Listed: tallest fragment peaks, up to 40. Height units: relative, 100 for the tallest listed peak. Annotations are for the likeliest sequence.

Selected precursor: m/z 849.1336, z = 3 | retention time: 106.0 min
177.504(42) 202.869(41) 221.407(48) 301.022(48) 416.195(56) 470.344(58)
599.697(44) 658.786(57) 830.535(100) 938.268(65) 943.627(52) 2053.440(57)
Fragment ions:
830.535  y8
943.627  y9
416.195  b3
Sequence: WQTVSPTPTSGELFALGTVLLSLK
Reliability: about even
Measured neutral mass: 2544.379 Da

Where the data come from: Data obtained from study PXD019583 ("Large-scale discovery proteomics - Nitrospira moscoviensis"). This sample is of Nitrospira moscoviensis origin. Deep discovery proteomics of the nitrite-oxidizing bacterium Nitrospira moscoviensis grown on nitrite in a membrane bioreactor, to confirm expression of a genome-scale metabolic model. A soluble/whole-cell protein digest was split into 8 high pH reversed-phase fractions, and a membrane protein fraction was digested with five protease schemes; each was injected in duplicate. Recorded for this sample: run type: fraction series; strain: M-1; genome: NZ_CP011801.1; material: cells; medium: NOB mineral salts medium with nitrite; setting: membrane bioreactor, steady state; extract: soluble protein fraction, high pH reversed-phase fractionated; fraction: high pH fraction 2. For digestion, trypsin was used. The spectra were recorded on Q Exactive.